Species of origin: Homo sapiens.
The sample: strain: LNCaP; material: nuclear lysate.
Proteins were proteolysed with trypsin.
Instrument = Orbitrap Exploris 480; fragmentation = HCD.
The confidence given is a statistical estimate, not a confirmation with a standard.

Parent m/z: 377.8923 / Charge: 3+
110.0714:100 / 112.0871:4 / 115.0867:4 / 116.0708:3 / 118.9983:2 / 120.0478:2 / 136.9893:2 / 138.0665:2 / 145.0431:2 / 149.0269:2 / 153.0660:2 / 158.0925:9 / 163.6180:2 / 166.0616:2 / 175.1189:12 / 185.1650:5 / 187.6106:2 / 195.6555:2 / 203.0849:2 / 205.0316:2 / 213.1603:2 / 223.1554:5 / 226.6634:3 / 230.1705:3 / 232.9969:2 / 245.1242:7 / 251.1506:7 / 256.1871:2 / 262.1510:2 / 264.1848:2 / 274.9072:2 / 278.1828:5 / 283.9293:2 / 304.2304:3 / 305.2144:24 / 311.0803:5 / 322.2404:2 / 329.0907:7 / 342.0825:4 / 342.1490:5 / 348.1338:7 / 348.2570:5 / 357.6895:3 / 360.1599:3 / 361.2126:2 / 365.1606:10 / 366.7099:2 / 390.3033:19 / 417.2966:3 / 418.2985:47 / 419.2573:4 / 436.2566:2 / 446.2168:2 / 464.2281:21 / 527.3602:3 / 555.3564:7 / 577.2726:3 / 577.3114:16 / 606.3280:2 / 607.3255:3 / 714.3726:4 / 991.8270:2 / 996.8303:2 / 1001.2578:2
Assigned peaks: 175.1189 is y1, 262.1510 is y2, 365.1606 is y3, 464.2281 is y4, 577.3114 is y5, 714.3726 is y6, 357.6895 is y6²⁺, 418.2985 is b1, 555.3564 is b2, 278.1828 is b2²⁺, 158.0925 is y1-NH3, 245.1242 is y2-NH3, 348.1338 is y3-NH3, 446.2168 is y4-H2O, 390.3033 is a1, 527.3602 is a2, 185.1650 is int. LV-CO, 203.0849 is int. VC, 213.1603 is int. LV, 223.1554 is int. HL-CO, 251.1506 is int. HL, 110.0714 is H immonium, 112.0871 is R-NH3 immonium, 305.2144 is intact tag
Peptide matches:
1. (tmtpro)-IHLVCSR (almost certain, 99%)
Modified residues: a TMTpro tag on the N-terminus
Chemical formula: C43[13C]7H87N13[15N]2O12S
Intensity explained: 75%
Bonds covered: 6 of 6
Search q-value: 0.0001
From protein: Cation-independent mannose-6-phosphate receptor (IGF2R, P11717)
Residues: 889-895
Stretches of unproven order: none